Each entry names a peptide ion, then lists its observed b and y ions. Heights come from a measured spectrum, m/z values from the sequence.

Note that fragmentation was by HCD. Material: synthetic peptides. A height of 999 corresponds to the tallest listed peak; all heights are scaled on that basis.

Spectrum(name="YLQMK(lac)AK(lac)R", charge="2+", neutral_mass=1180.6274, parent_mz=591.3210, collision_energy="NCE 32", m_z=[175.119,277.155,323.698,375.235,389.218,405.213,446.272,453.247,509.789,536.254,646.388,736.370,777.429,807.407,905.487,1018.571], y=[666,323,87,208,43,208,525,59,28,21,532,14,842,13,999,117], assignment=["y1","b2","y4(2+)","y2","y5(2+)","b3","y3","y6(2+)","y7(2+)","b4","y4","b5","y5","b6","y6","y7"])

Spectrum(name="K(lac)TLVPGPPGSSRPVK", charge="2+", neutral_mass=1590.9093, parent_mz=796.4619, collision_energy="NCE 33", m_z=[147.113,302.171,343.234,415.255,462.767,491.277,514.324,539.804,589.338,827.473,924.526,981.548,1078.600,1177.669,1290.753], y=[18,179,14,420,48,17,84,117,16,49,51,55,999,39,15], assignment=["y1","b2","y3","b3","y9(2+)","y10(2+)","b4","y11(2+)","y12(2+)","y8","y9","y10","y11","y12","y13"])

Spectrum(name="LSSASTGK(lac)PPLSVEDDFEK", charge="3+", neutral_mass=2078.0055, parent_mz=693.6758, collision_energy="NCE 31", m_z=[147.113,201.123,276.155,288.155,402.709,441.198,446.225,451.235,538.251,547.272,556.303,589.782,604.294,638.309,653.278,738.367,771.388,782.320,804.410,881.389,902.436,968.421,983.468,1178.558,1275.610], y=[612,552,34,58,133,117,147,169,74,81,77,48,126,999,36,753,57,130,95,144,26,390,61,312,116], assignment=["y1","b2","y2","b3","b8(2+)","y7(2+)","b5","b9(2+)","y4","b6","b11(2+)","y10(2+)","b7","y11(2+)","y5","y12(2+)","b15(2+)","y6","b8","y7","b17(2+)","y8","y18(2+)","y10","y11"])